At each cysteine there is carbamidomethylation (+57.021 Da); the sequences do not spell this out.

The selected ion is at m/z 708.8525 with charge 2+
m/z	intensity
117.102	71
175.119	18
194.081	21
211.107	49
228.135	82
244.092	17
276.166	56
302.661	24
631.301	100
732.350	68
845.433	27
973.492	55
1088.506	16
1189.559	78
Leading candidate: VQTDQLTPEETR
Probability correct: 99%
Modified residues: none
Chemical formula: C58H97N17O24
Calculated monoisotopic mass: 1415.6892 Da
Precursor error: +0.9 ppm
Cleavages seen: 8 of 11
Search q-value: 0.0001
Observed mass: 1415.690 Da
Explained peaks: 175.119: y1, 211.107: b2-NH3, 228.135: b2, 244.092: internal DQ, 276.166: y2, 631.301: y5, 732.350: y6, 845.433: y7, 973.492: y8, 1088.506: y9, 1189.559: y10

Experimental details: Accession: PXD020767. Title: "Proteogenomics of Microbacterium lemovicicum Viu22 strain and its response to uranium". The sample was sourced from Microbacterium sp. LEw-1055. Sample conditions: strain: Viu22. Digestion was done with trypsin. Tandem mass spectra were obtained on Q Exactive HF.